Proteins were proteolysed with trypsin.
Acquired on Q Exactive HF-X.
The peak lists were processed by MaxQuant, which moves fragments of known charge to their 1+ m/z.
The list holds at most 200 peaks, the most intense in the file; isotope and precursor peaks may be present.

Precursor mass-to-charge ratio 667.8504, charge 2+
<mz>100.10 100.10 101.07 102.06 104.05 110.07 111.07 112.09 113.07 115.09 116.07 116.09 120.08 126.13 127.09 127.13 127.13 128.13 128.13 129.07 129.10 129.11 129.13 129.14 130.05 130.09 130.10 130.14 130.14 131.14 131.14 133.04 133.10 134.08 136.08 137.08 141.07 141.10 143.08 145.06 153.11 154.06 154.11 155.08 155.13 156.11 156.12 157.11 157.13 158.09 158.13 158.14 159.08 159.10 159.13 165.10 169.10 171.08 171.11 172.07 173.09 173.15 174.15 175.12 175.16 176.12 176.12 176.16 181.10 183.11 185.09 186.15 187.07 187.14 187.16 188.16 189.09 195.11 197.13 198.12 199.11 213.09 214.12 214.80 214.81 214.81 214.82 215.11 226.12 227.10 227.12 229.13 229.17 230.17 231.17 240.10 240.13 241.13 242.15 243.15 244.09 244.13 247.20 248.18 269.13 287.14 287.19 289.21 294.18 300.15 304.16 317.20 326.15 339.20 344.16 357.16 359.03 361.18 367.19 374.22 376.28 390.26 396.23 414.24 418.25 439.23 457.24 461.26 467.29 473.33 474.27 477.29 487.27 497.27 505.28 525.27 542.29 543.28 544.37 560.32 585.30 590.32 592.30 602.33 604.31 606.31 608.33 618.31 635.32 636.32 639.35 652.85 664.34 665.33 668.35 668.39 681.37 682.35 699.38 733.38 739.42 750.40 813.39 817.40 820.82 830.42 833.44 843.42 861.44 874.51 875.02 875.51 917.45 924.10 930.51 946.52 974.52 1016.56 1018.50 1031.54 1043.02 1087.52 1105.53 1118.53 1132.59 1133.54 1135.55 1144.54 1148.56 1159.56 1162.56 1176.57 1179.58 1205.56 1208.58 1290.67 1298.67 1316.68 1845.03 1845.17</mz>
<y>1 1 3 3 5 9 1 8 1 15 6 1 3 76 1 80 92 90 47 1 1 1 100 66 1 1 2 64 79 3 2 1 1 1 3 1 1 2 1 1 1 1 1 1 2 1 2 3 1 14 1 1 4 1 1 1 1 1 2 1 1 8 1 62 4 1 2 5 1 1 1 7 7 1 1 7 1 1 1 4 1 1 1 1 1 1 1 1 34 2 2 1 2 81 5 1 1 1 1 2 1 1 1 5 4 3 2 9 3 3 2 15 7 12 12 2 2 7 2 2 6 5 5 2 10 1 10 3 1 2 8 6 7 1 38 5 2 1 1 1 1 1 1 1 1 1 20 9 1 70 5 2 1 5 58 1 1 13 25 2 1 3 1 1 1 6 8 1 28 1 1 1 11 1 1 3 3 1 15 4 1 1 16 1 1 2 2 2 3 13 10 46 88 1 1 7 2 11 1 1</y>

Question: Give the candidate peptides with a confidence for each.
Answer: (+229.16)-STSMPQLGER (confident, 99%)

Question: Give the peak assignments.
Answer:
101.07	imm Q
102.06	imm E
104.05	imm M
112.09	imm R-NH3
126.13	reporter
127.13	reporter
127.13	reporter
128.13	reporter
128.13	reporter
129.11	imm R
129.13	reporter
129.14	reporter
130.14	reporter
130.14	reporter
131.14	reporter
131.14	reporter
157.11	y1-H2O
158.09	y1-NH3
159.08	internal GE-CO
171.08	internal TS-H2O
171.11	internal LG
175.12	y1
176.12	y1+i
187.07	internal GE
189.09	internal TS
198.12	internal PQ-CO
226.12	internal PQ
227.12	internal PQ+i
230.17	intact tag
231.17	intact tag+i
242.15	internal QL
287.14	y2-NH3
289.21	a1
300.15	internal LGE
304.16	y2
317.20	b1
339.20	internal PQL
344.16	y3-NH3
357.16	internal MPQ
361.18	y3
390.26	a2
396.23	internal PQLG
418.25	b2
457.24	y4-NH3
474.27	y4
477.29	a3
487.27	b3-H2O
505.28	b3
525.27	internal PQLGE
585.30	y5-NH3
602.33	y5
608.33	a4
618.31	b4-H2O
636.32	b4
681.37	y6-H2O
682.35	y6-NH3
699.38	y6
733.38	b5
813.39	y7-NH3
830.42	y7
833.44	a6
843.42	b6-H2O
861.44	b6
917.45	y8
946.52	a7
974.52	b7
1018.50	y9
1031.54	b8

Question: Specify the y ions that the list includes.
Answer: y1, y2, y3, y4, y5, y6, y7, y8 and y9.